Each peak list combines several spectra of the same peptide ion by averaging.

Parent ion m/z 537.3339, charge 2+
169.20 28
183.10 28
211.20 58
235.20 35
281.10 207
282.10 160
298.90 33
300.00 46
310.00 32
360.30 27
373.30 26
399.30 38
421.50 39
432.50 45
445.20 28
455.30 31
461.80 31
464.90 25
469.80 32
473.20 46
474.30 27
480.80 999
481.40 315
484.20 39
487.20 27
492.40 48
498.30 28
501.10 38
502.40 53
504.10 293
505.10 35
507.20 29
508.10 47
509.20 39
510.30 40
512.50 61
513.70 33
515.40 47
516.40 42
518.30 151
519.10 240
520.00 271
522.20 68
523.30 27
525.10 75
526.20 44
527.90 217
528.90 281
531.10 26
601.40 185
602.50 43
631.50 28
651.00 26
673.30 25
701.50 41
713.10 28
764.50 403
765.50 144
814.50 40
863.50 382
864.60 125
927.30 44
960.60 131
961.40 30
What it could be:
#1 LPVYVELIK 99%
Matched intensity: 44%
Identified fragments:
169.20 28 ?
183.10 28 a2
211.20 58 b2
235.20 35 ?
281.10 207 ?
282.10 160 ?
298.90 33 ?
300.00 46 ?
310.00 32 ?
360.30 27 ?
373.30 26 y3
399.30 38 ?
421.50 39 ?
432.50 45 ?
445.20 28 ?
455.30 31 b4-H2O
461.80 31 ?
464.90 25 ?
469.80 32 ?
473.20 46 b4
474.30 27 ?
480.80 999 y8^2
481.40 315 ?
484.20 39 ?
487.20 27 ?
492.40 48 ?
498.30 28 ?
501.10 38 ?
502.40 53 y4
504.10 293 ?
505.10 35 ?
507.20 29 ?
508.10 47 ?
509.20 39 ?
510.30 40 ?
512.50 61 ?
513.70 33 ?
515.40 47 ?
516.40 42 ?
518.30 151 ?
519.10 240 ?
520.00 271 ?
522.20 68 ?
523.30 27 ?
525.10 75 ?
526.20 44 ?
527.90 217 ?
528.90 281 ?
531.10 26 ?
601.40 185 y5
602.50 43 y5 M+1
631.50 28 ?
651.00 26 ?
673.30 25 ?
701.50 41 b6
713.10 28 ?
764.50 403 y6
765.50 144 y6 M+1
814.50 40 b7
863.50 382 y7
864.60 125 y7 M+1
927.30 44 ?
960.60 131 y8
961.40 30 y8 M+1

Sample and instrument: This one is from Schizosaccharomyces pombe. Fragmented by CID. Fragment m/z values are accurate only to about 0.5.